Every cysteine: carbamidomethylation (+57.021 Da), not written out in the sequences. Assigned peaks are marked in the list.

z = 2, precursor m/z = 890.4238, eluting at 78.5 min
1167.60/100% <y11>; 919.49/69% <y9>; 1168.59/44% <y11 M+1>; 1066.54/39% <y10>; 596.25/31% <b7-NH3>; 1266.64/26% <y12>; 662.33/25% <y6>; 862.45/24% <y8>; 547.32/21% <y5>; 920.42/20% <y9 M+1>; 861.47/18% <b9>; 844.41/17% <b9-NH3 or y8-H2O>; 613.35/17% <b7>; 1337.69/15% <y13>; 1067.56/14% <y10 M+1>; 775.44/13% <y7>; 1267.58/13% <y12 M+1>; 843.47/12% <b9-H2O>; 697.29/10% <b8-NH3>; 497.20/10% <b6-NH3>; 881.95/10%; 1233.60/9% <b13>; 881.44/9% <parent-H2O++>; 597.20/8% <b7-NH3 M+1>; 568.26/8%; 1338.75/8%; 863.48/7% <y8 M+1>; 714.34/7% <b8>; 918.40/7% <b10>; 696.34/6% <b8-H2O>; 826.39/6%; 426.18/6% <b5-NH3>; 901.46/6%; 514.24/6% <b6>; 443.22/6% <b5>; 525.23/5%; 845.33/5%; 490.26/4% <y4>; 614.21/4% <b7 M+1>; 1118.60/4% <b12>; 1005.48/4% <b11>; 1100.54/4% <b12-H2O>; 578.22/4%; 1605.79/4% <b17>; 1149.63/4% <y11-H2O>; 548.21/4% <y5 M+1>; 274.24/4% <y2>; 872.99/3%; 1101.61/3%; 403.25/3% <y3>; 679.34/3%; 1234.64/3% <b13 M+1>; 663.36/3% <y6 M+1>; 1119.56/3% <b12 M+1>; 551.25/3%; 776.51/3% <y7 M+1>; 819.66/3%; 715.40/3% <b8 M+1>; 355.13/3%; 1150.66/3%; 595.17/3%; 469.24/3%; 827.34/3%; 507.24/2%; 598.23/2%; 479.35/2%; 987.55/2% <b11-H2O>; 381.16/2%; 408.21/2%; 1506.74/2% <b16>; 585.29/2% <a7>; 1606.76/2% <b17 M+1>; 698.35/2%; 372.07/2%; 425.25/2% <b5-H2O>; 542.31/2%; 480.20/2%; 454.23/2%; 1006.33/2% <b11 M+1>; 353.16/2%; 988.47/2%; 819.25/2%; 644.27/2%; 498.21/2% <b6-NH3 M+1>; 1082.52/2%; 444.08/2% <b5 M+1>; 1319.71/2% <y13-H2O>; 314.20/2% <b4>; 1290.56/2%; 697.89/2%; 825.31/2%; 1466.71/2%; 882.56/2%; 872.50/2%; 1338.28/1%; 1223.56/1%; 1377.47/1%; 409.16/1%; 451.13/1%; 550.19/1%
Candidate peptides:
* AAGNEAVTFGSLDGSEVR 0.99
PTMs: none
Elemental formula: C74H118N22O29
Theoretical neutral mass: 1778.8435 Da
Precursor mass error: -5.9 ppm
Intensity explained: 84%
Cleavages seen: 14 of 17
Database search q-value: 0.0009
Protein match: 6,7-dimethyl-8-ribityllumazine synthase (AB1Y20_005111, A0AB34J4E5)
Protein positions: 29-46
Taxon: Prymnesium parvum
Specificity: one end was not made by the enzyme

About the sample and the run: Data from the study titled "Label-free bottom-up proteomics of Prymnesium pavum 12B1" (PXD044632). Organism: Prymnesium parvum. Experimental condition: strain: 12B1; material: lyophilized cell pellet; extract: tryptic peptides (urea/SDS lysate). For digestion, trypsin was used. The measurements used Orbitrap Fusion as the mass spectrometer and CID for fragmentation. Expect fragment mass errors of up to 0.5 m/z.